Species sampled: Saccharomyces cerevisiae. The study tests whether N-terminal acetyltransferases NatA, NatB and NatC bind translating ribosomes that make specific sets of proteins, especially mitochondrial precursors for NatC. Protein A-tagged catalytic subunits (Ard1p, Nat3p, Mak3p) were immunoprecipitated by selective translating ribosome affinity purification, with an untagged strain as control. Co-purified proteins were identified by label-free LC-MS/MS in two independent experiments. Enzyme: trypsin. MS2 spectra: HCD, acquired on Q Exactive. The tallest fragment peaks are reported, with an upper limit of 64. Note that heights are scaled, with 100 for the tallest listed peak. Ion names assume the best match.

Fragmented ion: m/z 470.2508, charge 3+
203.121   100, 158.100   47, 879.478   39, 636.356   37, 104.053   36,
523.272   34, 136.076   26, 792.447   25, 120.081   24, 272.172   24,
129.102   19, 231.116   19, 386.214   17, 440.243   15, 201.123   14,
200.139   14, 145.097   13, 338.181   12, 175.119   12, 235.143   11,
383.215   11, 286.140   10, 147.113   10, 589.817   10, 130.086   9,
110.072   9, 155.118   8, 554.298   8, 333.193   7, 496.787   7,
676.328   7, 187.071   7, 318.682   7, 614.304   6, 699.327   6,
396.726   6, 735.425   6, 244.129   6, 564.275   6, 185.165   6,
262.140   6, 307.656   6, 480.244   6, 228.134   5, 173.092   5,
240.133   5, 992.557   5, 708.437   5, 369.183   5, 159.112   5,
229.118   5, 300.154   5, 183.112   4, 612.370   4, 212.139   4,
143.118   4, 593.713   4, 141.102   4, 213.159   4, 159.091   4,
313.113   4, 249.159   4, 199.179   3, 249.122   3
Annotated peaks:
104.053  M immonium
110.072  H immonium
175.119  y1
183.112  internal-LS-H2O
185.165  internal-VL-CO
187.071  internal-AD
201.123  internal-LS
203.121  a2
213.159  internal-VL
229.118  internal-DL
231.116  b2
244.129  internal-SGV
262.140  y4(2+)
272.172  y2
286.140  internal-VAD
300.154  internal-ADL
318.682  y5(2+)
369.183  y3-NH3
386.214  y3
396.726  y7(2+)
440.243  y8(2+)
496.787  y9(2+)
523.272  y4
554.298  y10(2+)
589.817  y11(2+)
636.356  y5
735.425  y6
792.447  y7
879.478  y8
992.557  y9
Ranking:
1) MVADLSGVLHNPR	99%
Modifications: none | Calculated monoisotopic mass: 1407.7293 Da | Backbone bonds with an ion: 11 of 12 | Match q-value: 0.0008 | Order not fixed by the main ion series: M1-V2